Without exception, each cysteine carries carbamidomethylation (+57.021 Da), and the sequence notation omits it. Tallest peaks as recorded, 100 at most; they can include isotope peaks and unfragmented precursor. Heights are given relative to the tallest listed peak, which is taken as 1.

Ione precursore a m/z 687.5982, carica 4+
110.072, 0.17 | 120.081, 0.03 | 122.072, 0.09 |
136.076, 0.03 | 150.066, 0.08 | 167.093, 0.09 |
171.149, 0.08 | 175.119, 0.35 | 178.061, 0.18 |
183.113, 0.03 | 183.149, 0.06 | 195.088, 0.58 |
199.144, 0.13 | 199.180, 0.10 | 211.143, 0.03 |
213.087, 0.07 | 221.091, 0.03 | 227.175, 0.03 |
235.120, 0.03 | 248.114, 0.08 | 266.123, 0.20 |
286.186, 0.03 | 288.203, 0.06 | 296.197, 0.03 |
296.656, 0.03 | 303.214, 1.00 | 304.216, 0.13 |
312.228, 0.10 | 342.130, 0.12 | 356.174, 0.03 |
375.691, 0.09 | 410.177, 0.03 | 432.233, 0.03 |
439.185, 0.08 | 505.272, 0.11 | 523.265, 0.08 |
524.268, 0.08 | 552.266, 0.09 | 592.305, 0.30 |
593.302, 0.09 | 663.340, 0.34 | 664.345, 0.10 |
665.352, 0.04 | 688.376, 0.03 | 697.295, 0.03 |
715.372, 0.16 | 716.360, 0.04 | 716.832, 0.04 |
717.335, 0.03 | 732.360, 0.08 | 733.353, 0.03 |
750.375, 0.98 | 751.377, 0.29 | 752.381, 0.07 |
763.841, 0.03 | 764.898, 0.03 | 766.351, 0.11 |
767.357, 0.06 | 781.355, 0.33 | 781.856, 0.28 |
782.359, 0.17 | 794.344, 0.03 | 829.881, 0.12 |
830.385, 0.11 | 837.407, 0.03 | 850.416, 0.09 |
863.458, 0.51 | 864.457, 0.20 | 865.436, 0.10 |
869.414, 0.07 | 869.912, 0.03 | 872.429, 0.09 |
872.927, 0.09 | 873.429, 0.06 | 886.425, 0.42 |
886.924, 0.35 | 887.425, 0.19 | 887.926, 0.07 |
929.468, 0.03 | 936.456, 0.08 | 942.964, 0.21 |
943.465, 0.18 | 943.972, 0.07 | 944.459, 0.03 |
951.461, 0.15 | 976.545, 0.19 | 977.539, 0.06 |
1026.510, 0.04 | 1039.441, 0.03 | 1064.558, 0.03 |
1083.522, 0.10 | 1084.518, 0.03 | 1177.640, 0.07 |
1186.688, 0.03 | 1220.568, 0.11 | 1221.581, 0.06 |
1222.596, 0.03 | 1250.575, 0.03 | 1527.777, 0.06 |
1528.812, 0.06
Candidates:
  GHAGSINEVAFHPDEPIIISASSDKR (confidence 0.99)
Chemical formula: C119H187N35O40
Protein: U5 small nuclear ribonucleoprotein 40 kDa protein (SNRNP40, Q96DI7)
Protein positions: 325-350
Protein's organism: Homo sapiens
Precursor neutral mass: 2746.364 Da
Annotated peaks: 110.072 [H immonium], 120.081 [F immonium], 167.093 [a2], 175.119 [y1], 183.149 [PI-CO internal], 195.088 [b2], 199.180 [II-CO internal], 211.143 [PI internal], 213.087 [PD internal], 227.175 [II internal], 235.120 [HP internal], 248.114 [b3-H2O], 266.123 [b3], 286.186 [y2-NH3], 296.656 [y5++], 303.214 [y2], 304.216 [y2 13C], 342.130 [PDE internal], 356.174 [AFH internal], 375.691 [y7++], 410.177 [b5], 432.233 [y8++], 439.185 [PDEP internal], 505.272 [y4], 523.265 [b6], 552.266 [PDEPI internal], 592.305 [y5], 663.340 [y6], 664.345 [y6 13C], 665.352 [PDEPII internal], 716.832 [b14++], 717.335 [b14++ 13C], 732.360 [y7-H2O], 733.353 [y7-NH3], 750.375 [y7], 751.377 [y7 13C], 752.381 [y7 13C2], 766.351 [b8], 767.357 [b8 13C], 781.355 [b15++], 781.856 [b15++ 13C], 782.359 [b15++ 13C2], 829.881 [b16++], 830.385 [b16++ 13C], 863.458 [y8], 864.457 [y8 13C], 886.425 [b17++], 886.924 [b17++ 13C], 887.425 [b17++ 13C2], 887.926 [b17++ 13C3], 936.456 [b10], 942.964 [b18++], 943.465 [b18++ 13C], 943.972 [b18++ 13C2], 976.545 [y9], 1083.522 [b11], 1084.518 [b11 13C], 1186.688 [y11], 1220.568 [b12], 1221.581 [b12 13C]

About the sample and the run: Organism: Homo sapiens. The fragmentation method was HCD.